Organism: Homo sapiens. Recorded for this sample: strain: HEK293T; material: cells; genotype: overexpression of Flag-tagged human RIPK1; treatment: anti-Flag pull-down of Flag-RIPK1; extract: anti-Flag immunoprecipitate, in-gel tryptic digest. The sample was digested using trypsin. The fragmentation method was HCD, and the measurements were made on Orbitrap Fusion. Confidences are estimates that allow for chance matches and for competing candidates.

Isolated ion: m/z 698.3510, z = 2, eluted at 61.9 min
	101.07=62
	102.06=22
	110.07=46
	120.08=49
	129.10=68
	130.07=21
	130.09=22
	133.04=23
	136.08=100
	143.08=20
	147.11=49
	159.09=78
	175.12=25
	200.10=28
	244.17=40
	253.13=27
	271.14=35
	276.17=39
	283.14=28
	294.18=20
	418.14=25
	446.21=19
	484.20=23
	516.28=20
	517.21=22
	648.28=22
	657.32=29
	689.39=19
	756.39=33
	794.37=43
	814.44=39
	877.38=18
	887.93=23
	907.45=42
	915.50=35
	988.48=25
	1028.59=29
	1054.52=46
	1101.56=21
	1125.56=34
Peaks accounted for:
mz,ion
101.07,immonium Q
120.08,immonium F
129.10,y1-H2O
130.09,y1-NH3
143.08,b2
147.11,y1
159.09,immonium W
253.13,b3-H2O
271.14,b3
446.21,int WTAS
794.37,y7
907.45,y8
1054.52,y9
1125.56,y10
Putative IDs:
1. AAQAFLSDWTASK: 99%
Modified residues: none; Molecular formula: C63H94N16O20; Calculated monoisotopic mass: 1394.6830 Da; Precursor error: +3.2 ppm; Matched intensity: 43%; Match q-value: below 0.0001; Precursor neutral mass: 1394.687 Da; Order not fixed by the main ion series: S7-S12